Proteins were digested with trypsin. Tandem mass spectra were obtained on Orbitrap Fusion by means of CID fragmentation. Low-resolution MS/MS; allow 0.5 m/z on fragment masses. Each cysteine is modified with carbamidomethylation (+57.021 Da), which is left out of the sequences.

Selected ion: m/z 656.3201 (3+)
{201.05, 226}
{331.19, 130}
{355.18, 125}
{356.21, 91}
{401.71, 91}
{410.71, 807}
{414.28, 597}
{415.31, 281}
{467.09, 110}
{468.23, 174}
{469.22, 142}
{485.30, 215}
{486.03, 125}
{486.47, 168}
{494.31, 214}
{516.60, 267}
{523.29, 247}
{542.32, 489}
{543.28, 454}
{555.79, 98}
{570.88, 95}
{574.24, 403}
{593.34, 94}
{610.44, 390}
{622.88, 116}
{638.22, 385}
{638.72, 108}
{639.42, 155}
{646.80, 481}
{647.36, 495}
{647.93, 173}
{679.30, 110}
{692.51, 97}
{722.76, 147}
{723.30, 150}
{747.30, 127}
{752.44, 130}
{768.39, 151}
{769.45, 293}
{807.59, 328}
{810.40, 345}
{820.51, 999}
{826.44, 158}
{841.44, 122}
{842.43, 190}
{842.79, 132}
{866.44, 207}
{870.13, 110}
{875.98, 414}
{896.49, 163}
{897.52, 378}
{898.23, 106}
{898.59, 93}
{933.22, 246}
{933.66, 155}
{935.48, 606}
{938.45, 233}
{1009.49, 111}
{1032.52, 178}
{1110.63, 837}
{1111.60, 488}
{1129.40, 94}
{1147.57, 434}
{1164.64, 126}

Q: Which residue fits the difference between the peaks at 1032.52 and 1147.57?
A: The distance between the peaks is 115.05, which fits the residue mass of aspartate (D), 115.03.

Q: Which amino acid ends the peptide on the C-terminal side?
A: It is lysine (K).

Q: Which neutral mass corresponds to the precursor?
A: Using (m/z − 1.00728) × 3, the mass is 1965.938 Da.

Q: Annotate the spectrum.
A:
mz,ion
523.29,y5
610.44,y6
820.51,y8
410.71,y8 2+
935.48,y9
468.23,y9 2+
810.40,y15 2+
875.98,y16 2+
747.30,b7
1032.52,b9
1147.57,b10
574.24,b10 2+
622.88,b11 2+
679.30,b12 2+
722.76,b13 2+
593.34,y6-NH3

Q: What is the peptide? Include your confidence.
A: DTMGDKVWVDPLSGTAFK
Posterior probability: 0.99